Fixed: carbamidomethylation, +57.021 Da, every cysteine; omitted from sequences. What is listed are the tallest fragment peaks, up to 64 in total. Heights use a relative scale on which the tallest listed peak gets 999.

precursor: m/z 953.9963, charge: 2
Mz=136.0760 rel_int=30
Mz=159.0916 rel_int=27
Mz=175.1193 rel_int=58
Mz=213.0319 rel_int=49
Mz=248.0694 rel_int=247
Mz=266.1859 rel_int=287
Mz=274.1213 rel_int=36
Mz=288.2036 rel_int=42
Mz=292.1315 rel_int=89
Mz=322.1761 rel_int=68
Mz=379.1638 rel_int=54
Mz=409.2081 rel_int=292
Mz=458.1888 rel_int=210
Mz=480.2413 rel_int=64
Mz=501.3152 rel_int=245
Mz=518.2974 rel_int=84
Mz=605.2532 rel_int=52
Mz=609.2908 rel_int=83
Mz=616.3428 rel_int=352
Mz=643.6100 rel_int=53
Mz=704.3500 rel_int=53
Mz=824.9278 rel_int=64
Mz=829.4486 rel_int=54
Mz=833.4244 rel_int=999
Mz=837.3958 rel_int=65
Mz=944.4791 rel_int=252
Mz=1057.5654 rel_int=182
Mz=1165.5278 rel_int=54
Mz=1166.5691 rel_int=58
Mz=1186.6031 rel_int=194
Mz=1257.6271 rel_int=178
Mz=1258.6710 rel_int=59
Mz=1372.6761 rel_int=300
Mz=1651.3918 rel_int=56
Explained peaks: [(175.1193, "y1"), (288.2036, "y2"), (501.3152, "y4"), (616.3428, "y5"), (829.4486, "y7"), (944.4791, "y8"), (1057.5654, "y9"), (1186.6031, "y10"), (1372.6761, "y12"), (833.4244, "y15++"), (322.1761, "b3-NH3"), (518.2974, "b5-NH3"), (409.2081, "internal-PPVD"), (609.2908, "internal-PPVDAE")]
Leading candidate: QLPPVDAELDNVN[Deamidated]NVLR (95%)
Modifications: deamidation on N13; Chemical formula: C82H135N23O29; Theoretical neutral mass: 1905.9796 Da; Error: -0.8 ppm; Matched intensity: 64%; Protein match: Prominin-1 (PROM1, O43490); Protein positions: 334-350; Precursor neutral mass: 1905.978 Da; Order taken from the database: Q1-L2, P3-V5, D6-A7, N11-V12, N14-V15

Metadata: The origin of the sample is Homo sapiens. Recorded for this sample: run type: fraction series; strain: Hep3B; material: cells; health: hepatocellular carcinoma; method: Q Exactive, data-dependent LC-MS/MS; fraction: fraction 1. Fragmented using HCD.